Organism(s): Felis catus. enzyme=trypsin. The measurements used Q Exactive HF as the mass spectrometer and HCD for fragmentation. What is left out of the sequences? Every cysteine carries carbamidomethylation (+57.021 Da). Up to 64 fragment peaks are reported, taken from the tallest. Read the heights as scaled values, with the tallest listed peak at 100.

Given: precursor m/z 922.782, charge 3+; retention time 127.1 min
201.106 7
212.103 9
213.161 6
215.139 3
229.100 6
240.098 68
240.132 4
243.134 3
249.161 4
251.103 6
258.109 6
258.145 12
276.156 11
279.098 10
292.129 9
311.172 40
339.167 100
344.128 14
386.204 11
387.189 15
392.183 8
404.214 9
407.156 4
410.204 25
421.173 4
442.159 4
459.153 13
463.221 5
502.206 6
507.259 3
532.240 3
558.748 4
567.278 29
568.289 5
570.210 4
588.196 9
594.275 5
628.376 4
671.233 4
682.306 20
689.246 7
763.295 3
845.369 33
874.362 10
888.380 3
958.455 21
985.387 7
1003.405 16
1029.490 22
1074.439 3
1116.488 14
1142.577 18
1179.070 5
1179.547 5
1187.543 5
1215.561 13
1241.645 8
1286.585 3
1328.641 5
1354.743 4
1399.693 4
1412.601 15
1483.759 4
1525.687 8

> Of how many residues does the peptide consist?
It has 24 residues.

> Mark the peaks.
276.156 is y2 +EK; 404.214 is y3 +Q; 567.278 is y4 +Y; 682.306 is y5 +D; 845.369 is y6 +Y; 958.455 is y7 +L; 1029.490 is y8 +A; 1142.577 is y9 +L; 1241.645 is y10 +V; 1483.759 is y12 +EL; 1179.070 is y20^2; 240.098 is b2 +(-17.03)-QQ; 339.167 is b3 +V; 410.204 is b4 +A; 507.259 is b5 +P; 1412.601 is b13; 1525.687 is b14 +L; 258.145 is y2-H2O; 386.204 is y3-H2O; 387.189 is y3-NH3; 212.103 is a2; 311.172 is a3; 201.106 is int. PM-CO; 213.161 is int. LV; 215.139 is int. EL-CO; 229.100 is int. PM; 243.134 is int. EL; 251.103 is int. YD-CO; 258.109 is int. QE; 279.098 is int. YD; 292.129 is int. YQ; 344.128 is int. PMD; 392.183 is int. LYD; 407.156 is int. DYQ; 421.173 is int. YQE; 442.159 is int. YDY; 459.153 is int. PMDD; 463.221 is int. ALYD; 588.196 is int. PMDDE; 689.246 is int. PMDDET

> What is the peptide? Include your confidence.
(-17.03)-QQVAPMDDETGKELVLALYDYQEK (99%)